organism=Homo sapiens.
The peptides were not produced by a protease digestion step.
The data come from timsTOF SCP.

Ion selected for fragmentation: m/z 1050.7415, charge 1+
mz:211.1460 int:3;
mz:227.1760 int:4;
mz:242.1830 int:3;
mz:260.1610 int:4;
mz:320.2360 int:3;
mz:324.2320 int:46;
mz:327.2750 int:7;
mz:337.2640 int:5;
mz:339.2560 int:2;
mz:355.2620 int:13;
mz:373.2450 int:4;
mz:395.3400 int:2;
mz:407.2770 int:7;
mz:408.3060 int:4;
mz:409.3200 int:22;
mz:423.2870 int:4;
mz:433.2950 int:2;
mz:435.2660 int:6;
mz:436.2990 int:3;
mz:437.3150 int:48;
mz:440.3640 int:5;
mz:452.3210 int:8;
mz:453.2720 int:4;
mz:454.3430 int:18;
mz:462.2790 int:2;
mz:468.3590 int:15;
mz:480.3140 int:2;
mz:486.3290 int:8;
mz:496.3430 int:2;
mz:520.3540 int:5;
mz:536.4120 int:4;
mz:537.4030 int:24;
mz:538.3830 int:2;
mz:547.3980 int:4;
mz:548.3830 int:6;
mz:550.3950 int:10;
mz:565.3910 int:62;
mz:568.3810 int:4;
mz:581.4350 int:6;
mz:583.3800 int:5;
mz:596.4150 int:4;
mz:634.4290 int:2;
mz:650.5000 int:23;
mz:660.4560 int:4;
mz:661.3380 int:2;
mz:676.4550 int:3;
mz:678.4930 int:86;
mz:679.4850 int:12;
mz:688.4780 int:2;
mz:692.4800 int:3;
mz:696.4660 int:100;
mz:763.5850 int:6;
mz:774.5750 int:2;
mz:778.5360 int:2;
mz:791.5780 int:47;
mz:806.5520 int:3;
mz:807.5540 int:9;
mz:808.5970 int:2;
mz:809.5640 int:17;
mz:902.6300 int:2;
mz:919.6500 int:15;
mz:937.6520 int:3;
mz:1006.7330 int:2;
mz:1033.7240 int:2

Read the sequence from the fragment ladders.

Precursor (1+) at m/z 1050.7415: neutral mass 1049.734 Da.

y-ion series, C-terminus onward, starting at 19.018 (water plus a proton):
y2 260.1610: +241.1432 = a gap consistent with L/I + Q
y3 373.2450: +113.0840 = L/I
y4 486.3290: +113.0840 = L/I
y6 696.4660: +210.1370 = a gap consistent with L/I + P
y7 809.5640: +113.0980 = L/I
Remainder from the last y ion to MH+: 241.18 = a gap consistent with K + L/I

From the N-terminus, the b series, with one proton (1.007) as its origin:
b2 242.1830: +241.1757 = a gap consistent with K + L/I
b3 355.2620: +113.0790 = L/I
b4 452.3210: +97.0590 = P
b6 678.4930: +226.1720 = perhaps L/I + L/I
b7 791.5780: +113.0850 = L/I
b8 919.6500: +128.0720 = Q
The whole peptide (MH+ - H2O) lies 113.08 above the last b ion, matching L/I

b 452.3210 plus y 486.3290 differs from the neutral mass plus two protons by 113.10 = L/I

Putting the steps together: [241.1757 Da]LPLLLQL. This is not a full sequence. Read L as L or I.

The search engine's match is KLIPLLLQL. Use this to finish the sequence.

KL weighs 241.179, for the gap of 241.1757.
Calculated mass 1049.721 Da; observed 1049.734 Da.

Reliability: high
Interpreted peaks:
mz,ion
696.4660,y6
678.4930,b6
437.3150,internal LIPL
791.5780,b7
324.2320,internal LIP
650.5000,a6
809.5640,y7
919.6500,b8
355.2620,b3
679.4850,b6 iso1
486.3290,y4
452.3210,b4
327.2750,a3
548.3830,b5-NH3
763.5850,a7
260.1610,y2
227.1760,internal LI
547.3980,b5-H2O
373.2450,y3
242.1830,b2
211.1460,internal IP
1033.7240,parent-NH3
902.6300,b8-NH3